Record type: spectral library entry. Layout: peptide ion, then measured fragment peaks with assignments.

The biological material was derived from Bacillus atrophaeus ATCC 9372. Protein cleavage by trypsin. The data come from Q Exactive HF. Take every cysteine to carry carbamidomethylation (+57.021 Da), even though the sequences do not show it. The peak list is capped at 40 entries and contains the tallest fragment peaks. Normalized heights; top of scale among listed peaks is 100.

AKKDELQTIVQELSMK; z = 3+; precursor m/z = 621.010
129.102  35 "y1-H2O"
136.075  7
147.112  11 "y1"
169.133  11
185.164  7
187.144  19 "internal-TI-CO"
197.128  7 "internal-TI-H2O"
200.139  7 "b2"
215.139  12 "internal-TI"
228.133  7 "internal-VQ"
278.152  7 "y2"
351.709  9
365.184  24 "y3"
407.226  7 "b7^2"
440.231  8
448.744  19 "b8-H2O^2"
457.749  7 "b8^2"
478.268  16 "y4"
482.777  7
483.259  8
491.289  13
491.782  9
500.296  11
505.286  6 "b9-H2O^2"
607.310  25 "y5"
614.344  9
672.334  8
683.336  8
685.385  13 "b6"
717.360  10 "y6-H2O"
718.345  21 "y6-NH3"
735.368  50 "y6"
799.424  9
813.443  14 "b7"
834.436  100 "y7"
896.478  10 "b8-H2O"
914.487  18 "b8"
947.521  20 "y8"
1048.567  25 "y9"
1050.485  9
ID confidence: 0.99

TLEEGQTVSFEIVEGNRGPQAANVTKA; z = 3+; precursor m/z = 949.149
215.138  100 "b2"
218.149  20 "y2"
230.149  14 "internal-TK"
241.078  11
259.092  26 "internal-EE"
303.427  17
319.197  24 "y3"
344.179  33 "b3"
509.192  11
532.305  19 "y5"
756.395  15 "y15^2"
756.896  22 "y15^2 M+1"
784.009  13
950.993  24 "y18^2"
994.514  98 "y19^2"
1044.050  48 "y20^2"
1094.565  79 "y21^2"
1150.081  19 "y22-NH3^2"
1158.600  24 "y22^2"
1159.587  19
1178.579  15 "y23-NH3^2"
1179.099  23
1187.121  78 "y23^2"
1187.604  100
1188.091  68
1243.116  18 "y24-NH3^2"
1243.603  23
1251.623  53 "y24^2"
1283.674  23 "y13"
1284.644  23
1299.109  13
1307.644  33 "y25-NH3^2"
1308.618  16
1316.137  42 "y25^2"
1316.657  86 "b12-H2O"
1317.637  29 "b12-NH3"
1511.740  15
1669.796  15
1877.990  12
1987.975  13
ID confidence: 0.99